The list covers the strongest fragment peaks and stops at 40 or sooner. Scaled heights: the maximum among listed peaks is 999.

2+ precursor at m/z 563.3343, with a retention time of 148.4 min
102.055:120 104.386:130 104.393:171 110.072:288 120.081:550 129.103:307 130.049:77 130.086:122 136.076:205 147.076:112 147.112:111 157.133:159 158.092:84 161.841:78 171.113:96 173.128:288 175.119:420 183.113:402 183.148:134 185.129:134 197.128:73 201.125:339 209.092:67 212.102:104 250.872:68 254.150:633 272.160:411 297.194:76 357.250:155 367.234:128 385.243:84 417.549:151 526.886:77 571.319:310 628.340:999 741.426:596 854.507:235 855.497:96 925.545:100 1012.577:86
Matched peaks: y6 (628.34); b3-H2O (254.15); y7 (741.43); y1 (175.12); b3 (272.16); b2-H2O (183.11); b2 (201.13); y5 (571.32); a2 (173.13); y8 (854.51); internal AL-CO (157.13); a4 (357.25); internal AL (185.13); b4-H2O (367.23); immonium E (102.06); internal GPG (212.10); y9 (925.55); internal LG (171.11); y10 (1012.58); b4 (385.24); y1-NH3 (158.09)
Assignment: LSALLGPGLER 0.99
Modified residues: none | Monoisotopic mass: 1124.6554 Da | Precursor error: -1.2 ppm | Protein: Adenosylmethionine-8-amino-7-oxononanoate aminotransferase (bioA, A0ABR4R8M4) | Protein positions: 98-108 | Neutral mass: 1124.654 Da

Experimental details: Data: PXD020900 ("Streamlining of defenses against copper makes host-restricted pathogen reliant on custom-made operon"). Biological source: Bordetella bronchiseptica. Sample conditions: material: cells; medium: Stainer-Scholte medium. The proteins had been digested by trypsin. Instrument of acquisition: Q Exactive.